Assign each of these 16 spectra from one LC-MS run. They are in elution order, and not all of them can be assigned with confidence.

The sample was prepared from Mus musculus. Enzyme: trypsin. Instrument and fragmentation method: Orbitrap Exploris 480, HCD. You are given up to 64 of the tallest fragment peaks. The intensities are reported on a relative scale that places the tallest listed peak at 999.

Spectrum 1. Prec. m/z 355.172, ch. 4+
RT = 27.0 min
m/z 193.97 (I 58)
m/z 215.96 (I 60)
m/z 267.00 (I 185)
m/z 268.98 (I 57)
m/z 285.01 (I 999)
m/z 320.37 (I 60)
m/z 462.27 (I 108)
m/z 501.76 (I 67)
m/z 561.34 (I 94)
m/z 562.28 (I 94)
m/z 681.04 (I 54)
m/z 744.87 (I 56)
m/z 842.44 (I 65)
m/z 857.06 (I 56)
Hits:
1. MYSGHGSHVTSVR (fairly confident, 90%)
Calculated monoisotopic mass: 1416.6568 Da; Order not shown by the fragments: M1-Y2, S3-H5, G6-H8, T10-R13
Fragment ions:
ion	m/z
y4	462.27
y5	561.34
y11++	562.28
y8	842.44

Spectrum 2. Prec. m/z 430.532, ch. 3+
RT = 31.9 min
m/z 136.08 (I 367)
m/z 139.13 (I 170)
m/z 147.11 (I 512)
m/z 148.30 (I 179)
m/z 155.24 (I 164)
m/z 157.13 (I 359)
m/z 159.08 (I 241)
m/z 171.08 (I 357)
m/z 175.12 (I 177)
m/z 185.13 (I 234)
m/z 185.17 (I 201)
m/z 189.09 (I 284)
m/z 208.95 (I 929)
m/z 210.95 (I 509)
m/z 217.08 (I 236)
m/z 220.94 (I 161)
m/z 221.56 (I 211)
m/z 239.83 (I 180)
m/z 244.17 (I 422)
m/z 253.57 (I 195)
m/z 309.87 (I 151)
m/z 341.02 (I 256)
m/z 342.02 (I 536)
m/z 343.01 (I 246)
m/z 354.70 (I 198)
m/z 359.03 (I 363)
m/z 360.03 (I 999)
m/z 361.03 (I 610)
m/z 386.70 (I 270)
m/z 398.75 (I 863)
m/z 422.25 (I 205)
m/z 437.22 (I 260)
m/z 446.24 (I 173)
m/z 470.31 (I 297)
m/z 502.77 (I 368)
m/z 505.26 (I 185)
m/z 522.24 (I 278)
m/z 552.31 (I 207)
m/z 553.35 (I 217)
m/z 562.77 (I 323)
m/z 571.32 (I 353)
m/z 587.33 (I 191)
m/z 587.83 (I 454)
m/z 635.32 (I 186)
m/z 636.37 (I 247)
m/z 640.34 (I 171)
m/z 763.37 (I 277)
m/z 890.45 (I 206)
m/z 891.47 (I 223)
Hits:
1. TDAETHLAEM(ox)R (fairly confident, 90%)
Calculated monoisotopic mass: 1288.5718 Da; Order not shown by the fragments: T1-D2, A3-E4, A8-M10
Fragment ions:
ion	m/z
y1	175.12
a2	189.09
b2	217.08
y6-CH4SO++	354.70
y6++	386.70
y7++	437.22
y4	522.24
y5-CH4SO	571.32
y5	635.32

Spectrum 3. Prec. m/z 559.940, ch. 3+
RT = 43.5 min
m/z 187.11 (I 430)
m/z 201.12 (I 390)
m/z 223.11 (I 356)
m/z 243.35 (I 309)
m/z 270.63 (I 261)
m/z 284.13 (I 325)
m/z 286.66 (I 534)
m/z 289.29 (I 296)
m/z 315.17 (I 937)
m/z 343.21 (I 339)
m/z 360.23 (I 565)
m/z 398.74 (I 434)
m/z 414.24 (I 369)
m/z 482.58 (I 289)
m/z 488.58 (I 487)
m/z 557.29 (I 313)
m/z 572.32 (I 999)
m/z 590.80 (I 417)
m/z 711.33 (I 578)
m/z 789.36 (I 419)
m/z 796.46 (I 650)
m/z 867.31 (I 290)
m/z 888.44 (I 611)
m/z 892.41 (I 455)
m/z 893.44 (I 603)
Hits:
1. VDPGETSVGTYPDKGR (fairly confident, 90%)
Calculated monoisotopic mass: 1676.8006 Da; Order not shown by the fragments: V1-E5, T6-V8, G9-Y11, P12-D13, K14-R16
Fragment ions:
ion	m/z
a2	187.11
internal-PGE	284.13
y5++	286.66
y3-NH3	343.21
y3	360.23
y5	572.32
y11++	590.80
y8	893.44

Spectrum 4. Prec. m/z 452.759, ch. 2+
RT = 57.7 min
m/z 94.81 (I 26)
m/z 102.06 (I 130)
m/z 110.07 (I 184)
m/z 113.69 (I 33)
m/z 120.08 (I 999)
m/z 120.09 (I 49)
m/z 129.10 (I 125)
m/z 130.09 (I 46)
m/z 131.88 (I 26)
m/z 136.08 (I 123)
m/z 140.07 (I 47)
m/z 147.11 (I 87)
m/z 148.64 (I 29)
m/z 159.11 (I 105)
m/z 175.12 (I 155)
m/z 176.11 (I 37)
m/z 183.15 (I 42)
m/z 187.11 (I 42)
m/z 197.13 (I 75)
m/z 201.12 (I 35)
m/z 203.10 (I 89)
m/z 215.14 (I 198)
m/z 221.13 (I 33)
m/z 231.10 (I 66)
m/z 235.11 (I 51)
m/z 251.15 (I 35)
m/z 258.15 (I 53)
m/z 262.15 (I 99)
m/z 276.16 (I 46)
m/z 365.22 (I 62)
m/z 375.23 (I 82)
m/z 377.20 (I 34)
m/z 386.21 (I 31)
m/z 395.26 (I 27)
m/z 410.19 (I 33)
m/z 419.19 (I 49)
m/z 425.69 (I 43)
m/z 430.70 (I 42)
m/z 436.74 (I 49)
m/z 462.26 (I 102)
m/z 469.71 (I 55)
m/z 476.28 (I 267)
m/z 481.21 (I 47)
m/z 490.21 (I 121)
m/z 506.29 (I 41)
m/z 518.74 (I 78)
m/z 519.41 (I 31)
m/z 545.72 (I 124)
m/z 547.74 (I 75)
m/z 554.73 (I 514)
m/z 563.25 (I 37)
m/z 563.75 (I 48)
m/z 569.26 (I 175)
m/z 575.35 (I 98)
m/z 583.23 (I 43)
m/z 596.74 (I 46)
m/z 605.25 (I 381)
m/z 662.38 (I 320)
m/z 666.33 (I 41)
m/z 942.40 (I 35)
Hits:
1. ELSVTISR (confident, 99%)
Calculated monoisotopic mass: 903.5025 Da; Order not shown by the fragments: E1-L2
Fragment ions:
ion	m/z
a1	102.06
y1	175.12
a2	215.14
y2	262.15
y3	375.23
y4	476.28
y5	575.35
y6	662.38

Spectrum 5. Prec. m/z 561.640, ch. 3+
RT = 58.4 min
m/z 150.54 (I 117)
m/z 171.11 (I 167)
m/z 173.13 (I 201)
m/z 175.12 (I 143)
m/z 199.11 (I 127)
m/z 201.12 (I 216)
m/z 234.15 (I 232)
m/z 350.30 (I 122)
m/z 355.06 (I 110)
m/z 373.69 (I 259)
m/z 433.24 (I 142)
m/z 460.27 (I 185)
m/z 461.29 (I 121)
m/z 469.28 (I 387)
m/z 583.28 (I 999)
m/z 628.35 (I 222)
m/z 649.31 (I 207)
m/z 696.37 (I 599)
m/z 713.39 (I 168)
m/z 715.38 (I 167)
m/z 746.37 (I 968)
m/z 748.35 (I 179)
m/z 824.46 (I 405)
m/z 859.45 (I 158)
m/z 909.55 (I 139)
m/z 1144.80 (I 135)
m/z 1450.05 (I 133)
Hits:
1. VRPDDLKLPTDSQAK (fairly confident, 90%)
Calculated monoisotopic mass: 1681.8999 Da; Order not shown by the fragments: V1-D5, T10-D11, S12-K15
Fragment ions:
ion	m/z
y2-NH3	201.12
y7++	373.69
y4	433.24
b8-H2O++	460.27
b8++	469.28
b5	583.28
y6	649.31
b6	696.37
y7	746.37
b7	824.46
y8	859.45

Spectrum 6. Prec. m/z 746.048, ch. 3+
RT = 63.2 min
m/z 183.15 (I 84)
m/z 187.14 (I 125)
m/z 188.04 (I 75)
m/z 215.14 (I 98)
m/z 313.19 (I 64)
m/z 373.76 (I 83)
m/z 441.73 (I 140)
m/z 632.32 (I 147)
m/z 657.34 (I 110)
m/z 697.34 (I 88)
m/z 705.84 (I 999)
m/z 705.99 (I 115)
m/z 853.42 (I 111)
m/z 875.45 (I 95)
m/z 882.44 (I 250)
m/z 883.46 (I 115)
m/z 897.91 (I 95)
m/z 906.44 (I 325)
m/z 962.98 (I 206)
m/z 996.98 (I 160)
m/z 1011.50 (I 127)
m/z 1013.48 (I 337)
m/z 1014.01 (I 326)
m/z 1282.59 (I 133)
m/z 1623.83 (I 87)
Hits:
1. LPTLGTGSRGEGVEPQGPEAQR (fairly confident, 90%)
Calculated monoisotopic mass: 2235.1244 Da; Order not shown by the fragments: L1-T3, G5-V13, P15-Q16, G17-R22
Fragment ions:
ion	m/z
a2	183.15
y8++	441.73
y6	657.34
y8	882.44
y18++	906.44
y19++	962.98
y9	1011.50

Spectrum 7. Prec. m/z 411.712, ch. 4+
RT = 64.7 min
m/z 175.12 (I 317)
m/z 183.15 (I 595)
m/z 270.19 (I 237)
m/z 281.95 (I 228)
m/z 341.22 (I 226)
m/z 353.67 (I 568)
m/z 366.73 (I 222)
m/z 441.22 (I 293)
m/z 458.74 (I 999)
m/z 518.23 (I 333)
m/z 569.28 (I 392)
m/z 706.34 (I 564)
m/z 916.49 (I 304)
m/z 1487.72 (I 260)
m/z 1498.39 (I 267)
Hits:
1. ESFPGPIPLHQHER (fairly confident, 90%)
Calculated monoisotopic mass: 1642.8216 Da; Order not shown by the fragments: E1-G5, P6-I7, P8-L9, H12-E13
Fragment ions:
ion	m/z
y1	175.12
y5++	353.67
y3	441.22
y7++	458.74
b5	518.23
y4	569.28
y5	706.34
y7	916.49

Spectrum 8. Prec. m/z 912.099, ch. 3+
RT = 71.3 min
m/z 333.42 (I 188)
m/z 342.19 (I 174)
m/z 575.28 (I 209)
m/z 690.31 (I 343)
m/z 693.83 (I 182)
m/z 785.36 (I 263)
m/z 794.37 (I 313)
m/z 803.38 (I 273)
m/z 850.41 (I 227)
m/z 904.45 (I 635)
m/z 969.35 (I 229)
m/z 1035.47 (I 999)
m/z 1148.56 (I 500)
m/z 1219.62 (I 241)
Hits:
1. KVEEANKAEENGSEALMTLDDQANK (fairly confident, 90%)
Calculated monoisotopic mass: 2733.2763 Da; Order not shown by the fragments: K1-S13, D21-K25
Fragment ions:
ion	m/z
y5	575.28
y6	690.31
b13++	693.83
b15-NH3++	785.36
y7	803.38
b16++	850.41
y8	904.45
y9	1035.47
y10	1148.56
y11	1219.62

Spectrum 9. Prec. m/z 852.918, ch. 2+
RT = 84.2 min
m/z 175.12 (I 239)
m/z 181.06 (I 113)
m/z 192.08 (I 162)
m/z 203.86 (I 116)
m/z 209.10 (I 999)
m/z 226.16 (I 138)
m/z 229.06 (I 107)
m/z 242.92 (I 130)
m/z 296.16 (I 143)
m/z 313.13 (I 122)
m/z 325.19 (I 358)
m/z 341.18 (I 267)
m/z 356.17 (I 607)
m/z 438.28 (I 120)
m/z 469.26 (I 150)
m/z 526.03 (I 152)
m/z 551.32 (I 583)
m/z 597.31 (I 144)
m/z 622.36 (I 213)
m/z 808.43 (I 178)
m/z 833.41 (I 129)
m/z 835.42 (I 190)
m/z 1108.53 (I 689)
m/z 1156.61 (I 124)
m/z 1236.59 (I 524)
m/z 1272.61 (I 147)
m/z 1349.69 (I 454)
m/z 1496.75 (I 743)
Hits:
1. AHFLQGAFSEEELAR (fairly confident, 90%)
Calculated monoisotopic mass: 1703.8267 Da; Order not shown by the fragments: A1-H2, G6-F8, S9-A14
Fragment ions:
ion	m/z
y1	175.12
b2	209.10
b3	356.17
b4	469.26
b5	597.31
y7	833.41
y10	1108.53
y11	1236.59
y12	1349.69
y13	1496.75

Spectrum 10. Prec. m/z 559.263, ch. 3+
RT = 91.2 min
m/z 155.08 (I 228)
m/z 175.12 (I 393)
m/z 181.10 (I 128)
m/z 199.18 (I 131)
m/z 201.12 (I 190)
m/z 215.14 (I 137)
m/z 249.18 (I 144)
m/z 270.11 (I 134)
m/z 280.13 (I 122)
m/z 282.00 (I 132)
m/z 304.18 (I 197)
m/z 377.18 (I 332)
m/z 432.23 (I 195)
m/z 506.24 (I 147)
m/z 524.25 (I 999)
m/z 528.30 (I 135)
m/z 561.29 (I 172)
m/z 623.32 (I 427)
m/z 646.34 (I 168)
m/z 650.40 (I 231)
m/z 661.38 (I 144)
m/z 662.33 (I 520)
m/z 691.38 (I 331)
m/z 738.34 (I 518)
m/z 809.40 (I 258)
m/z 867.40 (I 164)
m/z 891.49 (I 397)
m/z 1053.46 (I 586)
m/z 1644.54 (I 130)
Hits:
1. RFQETFEDVFSDR (confident, 99%)
Calculated monoisotopic mass: 1674.7638 Da; Order not shown by the fragments: R1-F2, S11-D12
Fragment ions:
ion	m/z
y1	175.12
b2	304.18
y3	377.18
b3	432.23
y4-H2O	506.24
y4	524.25
b4	561.29
y5	623.32
b5	662.33
y6	738.34
b6	809.40
y7	867.40
b8	1053.46

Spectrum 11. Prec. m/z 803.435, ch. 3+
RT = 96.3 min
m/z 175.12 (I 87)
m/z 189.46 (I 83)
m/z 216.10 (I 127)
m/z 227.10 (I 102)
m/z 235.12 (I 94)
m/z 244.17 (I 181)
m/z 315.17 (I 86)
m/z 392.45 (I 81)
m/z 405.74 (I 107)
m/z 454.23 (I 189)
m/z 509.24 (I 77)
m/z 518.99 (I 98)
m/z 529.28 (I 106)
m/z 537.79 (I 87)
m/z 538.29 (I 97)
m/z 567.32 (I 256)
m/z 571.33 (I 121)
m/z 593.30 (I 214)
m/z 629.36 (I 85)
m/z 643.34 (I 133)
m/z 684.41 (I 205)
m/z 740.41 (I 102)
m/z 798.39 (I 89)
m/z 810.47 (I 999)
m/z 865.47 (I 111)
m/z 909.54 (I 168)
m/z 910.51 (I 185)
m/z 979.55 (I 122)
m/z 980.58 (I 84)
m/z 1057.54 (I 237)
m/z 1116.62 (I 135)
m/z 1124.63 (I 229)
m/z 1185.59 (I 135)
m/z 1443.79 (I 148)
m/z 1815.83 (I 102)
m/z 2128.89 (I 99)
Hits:
1. VSDIRLPEM(ox)QVSQVPEVQLPK (fairly confident, 90%)
Calculated monoisotopic mass: 2407.2781 Da; Order not shown by the fragments: V1-R5, P7-E8, S12-Q13, P15-L19, P20-K21
Fragment ions:
ion	m/z
internal-SQ	216.10
internal-PE	227.10
y2	244.17
internal-QVS	315.17
y7++	405.74
internal-QVPE	454.23
b9++	529.28
internal-PEVQL	567.32
b5	571.33
b10++	593.30
b6	684.41
y7	810.47
y8	909.54
b8	910.51
b9	1057.54
y10	1124.63
b10	1185.59

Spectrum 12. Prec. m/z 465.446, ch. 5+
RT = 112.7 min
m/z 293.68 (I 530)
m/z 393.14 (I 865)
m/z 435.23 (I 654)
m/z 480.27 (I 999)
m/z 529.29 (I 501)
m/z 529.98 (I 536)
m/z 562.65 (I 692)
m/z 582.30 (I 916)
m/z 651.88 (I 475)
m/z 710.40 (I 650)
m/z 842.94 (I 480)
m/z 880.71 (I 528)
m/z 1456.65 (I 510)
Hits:
1. YNDFVVFHEVLLHKFPYR (fairly confident, 90%)
Calculated monoisotopic mass: 2322.1950 Da; Order not shown by the fragments: Y1-D3, F4-V6, H8-H13, P16-R18
Fragment ions:
ion	m/z
b3	393.14
y3	435.23
y11+++	480.27
y12+++	529.29
y4	582.30
y5	710.40

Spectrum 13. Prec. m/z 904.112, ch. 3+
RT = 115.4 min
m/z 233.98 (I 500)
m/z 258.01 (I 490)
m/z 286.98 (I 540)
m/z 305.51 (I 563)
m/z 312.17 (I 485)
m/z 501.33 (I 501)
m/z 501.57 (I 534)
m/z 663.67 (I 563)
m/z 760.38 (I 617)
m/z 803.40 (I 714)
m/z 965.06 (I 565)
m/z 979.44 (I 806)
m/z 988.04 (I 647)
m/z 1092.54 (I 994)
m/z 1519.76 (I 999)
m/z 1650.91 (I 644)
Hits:
1. SESKEDVFGLVPFEEITGSQQQQK (tentative, 60%)
Fragment ions:
ion	m/z
y13++	760.38
y7	803.40
b9	979.44
b10	1092.54
y13	1519.76

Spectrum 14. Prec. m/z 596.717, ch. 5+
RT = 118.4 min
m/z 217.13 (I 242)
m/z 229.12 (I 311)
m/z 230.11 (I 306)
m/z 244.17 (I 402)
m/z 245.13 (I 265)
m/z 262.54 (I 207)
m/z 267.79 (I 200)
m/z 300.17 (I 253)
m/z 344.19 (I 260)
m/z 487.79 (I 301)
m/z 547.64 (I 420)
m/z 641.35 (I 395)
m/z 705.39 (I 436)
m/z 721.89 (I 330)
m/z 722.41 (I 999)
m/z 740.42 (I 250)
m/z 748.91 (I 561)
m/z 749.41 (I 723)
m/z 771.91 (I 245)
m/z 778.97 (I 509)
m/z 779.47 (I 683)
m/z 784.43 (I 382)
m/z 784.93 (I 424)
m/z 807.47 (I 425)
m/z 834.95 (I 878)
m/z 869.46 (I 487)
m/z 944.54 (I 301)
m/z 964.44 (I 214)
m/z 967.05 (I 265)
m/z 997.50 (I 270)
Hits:
1. IPSTLEVEVEDVTASSQHIHFFKPLR (fairly confident, 90%)
Calculated monoisotopic mass: 2978.5502 Da; Order not shown by the fragments: I1-E6, V9-V12, S16-I19, H20-R26
Fragment ions:
ion	m/z
internal-EV	229.12
b6	641.35
y11++	705.39
b7-H2O	722.41
b7	740.42
y12++	748.91
y12++ M+1	749.41
y13++	784.43
y13++ M+1	784.93
y14++	834.95
b8	869.46
y7	944.54
y17-H2O++	997.50

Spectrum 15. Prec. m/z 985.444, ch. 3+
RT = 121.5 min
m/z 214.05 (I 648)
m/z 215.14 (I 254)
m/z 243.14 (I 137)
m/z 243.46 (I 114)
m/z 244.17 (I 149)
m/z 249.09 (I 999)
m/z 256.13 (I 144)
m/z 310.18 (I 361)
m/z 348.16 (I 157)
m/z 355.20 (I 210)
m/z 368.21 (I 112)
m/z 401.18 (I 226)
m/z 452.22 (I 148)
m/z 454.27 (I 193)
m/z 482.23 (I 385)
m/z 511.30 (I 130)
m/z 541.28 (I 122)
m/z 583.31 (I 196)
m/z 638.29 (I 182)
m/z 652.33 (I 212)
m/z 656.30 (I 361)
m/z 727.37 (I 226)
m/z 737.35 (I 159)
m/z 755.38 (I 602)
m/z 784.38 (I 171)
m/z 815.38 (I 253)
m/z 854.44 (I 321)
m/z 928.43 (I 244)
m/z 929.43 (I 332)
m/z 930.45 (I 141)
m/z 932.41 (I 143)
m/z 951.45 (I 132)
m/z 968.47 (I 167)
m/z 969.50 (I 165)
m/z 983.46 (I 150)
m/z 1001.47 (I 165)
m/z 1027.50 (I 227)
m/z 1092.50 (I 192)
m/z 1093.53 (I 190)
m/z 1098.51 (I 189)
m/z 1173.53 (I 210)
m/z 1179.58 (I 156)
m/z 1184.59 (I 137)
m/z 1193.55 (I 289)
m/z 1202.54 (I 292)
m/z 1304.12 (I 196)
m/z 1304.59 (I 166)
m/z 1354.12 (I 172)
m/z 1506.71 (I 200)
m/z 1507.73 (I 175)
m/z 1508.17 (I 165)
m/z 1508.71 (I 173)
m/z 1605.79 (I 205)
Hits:
1. TM(ox)VGFGPEDDHFVAELTYNYGIGDYK (fairly confident, 90%)
Calculated monoisotopic mass: 2953.3116 Da; Order not shown by the fragments: T1-M2, G4-G6, P7-F12, A14-L16, G21-I22, G23-D24, Y25-K26
Fragment ions:
ion	m/z
b2	249.09
y2	310.18
b3	348.16
y4	482.23
y6	652.33
y7	815.38
y8	929.43
y9	1092.50
y20++	1173.53
y10	1193.55
y13	1506.71
y14	1605.79

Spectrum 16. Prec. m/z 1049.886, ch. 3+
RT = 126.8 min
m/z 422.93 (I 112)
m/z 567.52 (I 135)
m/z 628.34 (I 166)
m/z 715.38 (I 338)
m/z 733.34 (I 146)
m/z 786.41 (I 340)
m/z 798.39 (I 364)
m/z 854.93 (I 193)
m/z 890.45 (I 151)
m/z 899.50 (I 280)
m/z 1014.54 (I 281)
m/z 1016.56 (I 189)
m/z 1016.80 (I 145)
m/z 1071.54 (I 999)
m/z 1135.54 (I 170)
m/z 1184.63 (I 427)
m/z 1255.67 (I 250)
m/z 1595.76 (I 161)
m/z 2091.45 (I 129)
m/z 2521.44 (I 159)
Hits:
1. FFFQMSHPIPSYLIALAIGDLASAEVGPR (fairly confident, 90%)
Calculated monoisotopic mass: 3146.6263 Da; Order not shown by the fragments: F1-I9, P10-L13, A24-R29
Fragment ions:
ion	m/z
y6	628.34
y7	715.38
b12-NH3++	733.34
y8	786.41
b13++	798.39
b14++	854.93
b15++	890.45
y9	899.50
y10	1014.54
y11	1071.54
b9	1135.54
y12	1184.63
y13	1255.67
b13	1595.76